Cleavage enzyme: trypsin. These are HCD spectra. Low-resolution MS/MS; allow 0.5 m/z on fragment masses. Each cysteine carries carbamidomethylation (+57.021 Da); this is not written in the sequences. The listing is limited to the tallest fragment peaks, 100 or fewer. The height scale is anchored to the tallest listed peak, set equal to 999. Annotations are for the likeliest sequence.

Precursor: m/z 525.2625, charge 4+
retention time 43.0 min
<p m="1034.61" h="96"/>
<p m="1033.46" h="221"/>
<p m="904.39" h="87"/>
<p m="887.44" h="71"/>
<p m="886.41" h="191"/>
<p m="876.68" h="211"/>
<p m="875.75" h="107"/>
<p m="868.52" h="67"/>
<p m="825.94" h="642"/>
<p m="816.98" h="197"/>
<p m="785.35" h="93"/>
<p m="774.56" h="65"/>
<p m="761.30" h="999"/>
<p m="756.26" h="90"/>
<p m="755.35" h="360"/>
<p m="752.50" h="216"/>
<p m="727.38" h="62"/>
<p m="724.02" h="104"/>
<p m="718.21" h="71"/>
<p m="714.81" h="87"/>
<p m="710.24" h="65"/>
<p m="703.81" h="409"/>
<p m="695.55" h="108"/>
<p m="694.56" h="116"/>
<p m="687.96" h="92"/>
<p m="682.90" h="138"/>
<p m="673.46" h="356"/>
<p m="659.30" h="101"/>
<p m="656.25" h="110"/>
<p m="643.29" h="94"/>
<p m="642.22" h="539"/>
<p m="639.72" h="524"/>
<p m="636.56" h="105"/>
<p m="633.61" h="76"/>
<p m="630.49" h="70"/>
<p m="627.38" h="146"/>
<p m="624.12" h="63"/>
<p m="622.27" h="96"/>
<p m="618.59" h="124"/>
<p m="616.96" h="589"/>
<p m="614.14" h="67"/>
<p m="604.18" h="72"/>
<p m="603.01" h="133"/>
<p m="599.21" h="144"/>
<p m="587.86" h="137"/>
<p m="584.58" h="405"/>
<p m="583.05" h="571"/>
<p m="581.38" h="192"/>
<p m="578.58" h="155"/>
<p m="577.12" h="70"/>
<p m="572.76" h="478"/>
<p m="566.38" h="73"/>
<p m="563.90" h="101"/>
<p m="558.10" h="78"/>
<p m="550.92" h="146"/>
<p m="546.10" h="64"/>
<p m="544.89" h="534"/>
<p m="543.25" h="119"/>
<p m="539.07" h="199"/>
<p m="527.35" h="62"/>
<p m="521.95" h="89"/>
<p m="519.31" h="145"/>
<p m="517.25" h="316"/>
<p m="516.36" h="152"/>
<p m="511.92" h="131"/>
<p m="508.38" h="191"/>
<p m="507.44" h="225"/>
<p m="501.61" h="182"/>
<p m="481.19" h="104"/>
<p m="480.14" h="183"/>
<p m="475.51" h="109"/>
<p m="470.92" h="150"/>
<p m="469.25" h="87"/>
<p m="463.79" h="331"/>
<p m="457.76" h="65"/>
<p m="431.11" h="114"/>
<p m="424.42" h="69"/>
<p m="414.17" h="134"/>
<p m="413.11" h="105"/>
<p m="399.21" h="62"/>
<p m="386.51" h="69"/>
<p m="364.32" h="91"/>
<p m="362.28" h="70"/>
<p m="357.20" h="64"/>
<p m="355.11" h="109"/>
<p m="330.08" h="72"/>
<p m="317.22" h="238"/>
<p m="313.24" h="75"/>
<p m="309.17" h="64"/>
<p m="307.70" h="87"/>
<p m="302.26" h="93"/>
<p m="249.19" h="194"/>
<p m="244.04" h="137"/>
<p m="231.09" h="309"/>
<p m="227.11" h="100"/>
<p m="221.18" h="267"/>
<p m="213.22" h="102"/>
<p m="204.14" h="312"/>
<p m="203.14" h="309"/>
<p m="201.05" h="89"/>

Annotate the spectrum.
{"204.14": "y2 +GK", "317.22": "y3 +L", "480.14": "y4 +Y", "309.17": "y5++ +H", "583.05": "y9++", "639.72": "y10++ +I", "703.81": "y11++ +Q", "761.30": "y12++ +D", "584.58": "y14+++ +TE", "201.05": "b2 +EA", "627.38": "b10++", "630.49": "y10-H2O++", "330.08": "b3-H2O", "431.11": "b4-H2O"}

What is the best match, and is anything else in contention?
EAFTEDQIYRIDHYLGK
Match confidence: 99%
Runners-up: -

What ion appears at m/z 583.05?
That's y9++ at m/z 583.05, in other words the last 9 residues (YRIDHYLGK), charge 2+.